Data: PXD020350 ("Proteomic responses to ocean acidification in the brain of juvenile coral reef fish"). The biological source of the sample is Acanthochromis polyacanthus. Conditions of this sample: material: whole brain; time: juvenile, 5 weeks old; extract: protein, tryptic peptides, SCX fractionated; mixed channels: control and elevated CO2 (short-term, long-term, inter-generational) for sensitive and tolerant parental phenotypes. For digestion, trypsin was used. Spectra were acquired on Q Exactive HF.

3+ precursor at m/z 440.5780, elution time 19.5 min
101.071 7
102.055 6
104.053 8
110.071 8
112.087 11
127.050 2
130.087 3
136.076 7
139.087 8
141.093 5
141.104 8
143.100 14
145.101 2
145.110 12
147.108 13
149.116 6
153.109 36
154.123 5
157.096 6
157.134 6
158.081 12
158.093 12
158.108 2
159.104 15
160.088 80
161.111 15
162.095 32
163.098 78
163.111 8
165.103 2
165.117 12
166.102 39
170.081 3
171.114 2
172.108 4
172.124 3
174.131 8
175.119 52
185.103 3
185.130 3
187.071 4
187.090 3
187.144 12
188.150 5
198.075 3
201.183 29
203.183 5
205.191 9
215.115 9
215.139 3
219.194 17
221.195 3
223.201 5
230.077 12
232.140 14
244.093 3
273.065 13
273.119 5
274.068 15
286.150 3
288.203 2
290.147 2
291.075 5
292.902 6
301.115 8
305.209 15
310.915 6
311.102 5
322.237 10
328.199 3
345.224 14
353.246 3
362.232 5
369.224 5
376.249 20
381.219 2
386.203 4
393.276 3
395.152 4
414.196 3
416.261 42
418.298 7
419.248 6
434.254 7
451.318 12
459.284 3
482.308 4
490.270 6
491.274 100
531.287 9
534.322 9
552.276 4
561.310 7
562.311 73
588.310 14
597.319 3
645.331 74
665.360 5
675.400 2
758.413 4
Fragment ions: 175.119 y1; 232.140 y2; 345.224 y3; 416.261 y4; 531.287 y5; 588.310 y6; 645.331 y7; 758.413 y8; 376.249 b1; 491.274 b2; 562.311 b3; 675.400 b4; 158.093 y1-NH3; 215.115 y2-NH3; 328.199 y3-NH3; 534.322 a3; 230.077 int. GGD; 244.093 int. GDA; 301.115 int. GGDA; 112.087 imm. R-NH3
Peptide: [iTRAQ8plex]-ADAIGGDALGR 99%
Mods: an iTRAQ 8-plex tag on the N-terminus; Theoretical neutral mass: 1318.7148 Da; Mass error: -2.0 ppm; Intensity explained: 39%; Cleavages seen: 10 of 10; Observed mass: 1318.712 Da